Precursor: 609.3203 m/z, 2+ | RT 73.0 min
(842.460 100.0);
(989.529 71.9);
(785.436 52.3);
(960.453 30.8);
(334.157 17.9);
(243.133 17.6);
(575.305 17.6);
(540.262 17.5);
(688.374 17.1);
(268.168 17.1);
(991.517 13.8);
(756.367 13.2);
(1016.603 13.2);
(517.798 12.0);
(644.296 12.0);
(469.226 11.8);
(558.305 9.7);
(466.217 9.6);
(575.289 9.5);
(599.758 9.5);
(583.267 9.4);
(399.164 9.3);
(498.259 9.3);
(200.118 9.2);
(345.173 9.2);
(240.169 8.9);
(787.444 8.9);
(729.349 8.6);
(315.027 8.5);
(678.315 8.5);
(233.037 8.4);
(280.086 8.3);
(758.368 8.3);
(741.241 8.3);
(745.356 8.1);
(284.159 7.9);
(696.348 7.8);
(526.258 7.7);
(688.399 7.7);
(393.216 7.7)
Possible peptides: {"DIFGPLEEAVK": "firm, 99%"}
PTMs: none; Chemical formula: C56H88N12O18; Cleavages seen: 5 of 10; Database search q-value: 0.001; Source protein: Guanylate-binding protein 5 (GBP5, Q96PP8); Location: 411-421; Taxon: Homo sapiens; Observed mass: 1216.626 Da
Assignments:
m/z 575.305: y5
m/z 688.399: y6
m/z 785.436: y7
m/z 393.216: y7(2+)
m/z 842.460: y8
m/z 989.529: y9
m/z 268.168: internal GPL
m/z 469.226: internal PLEE
m/z 540.262: internal PLEEA

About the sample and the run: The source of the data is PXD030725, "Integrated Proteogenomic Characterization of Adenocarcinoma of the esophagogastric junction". Source species: Homo sapiens. The sample: material: esophagogastric junction tissue. Enzymatic digestion was performed using trypsin. Measurements were performed with autoflex as the instrument.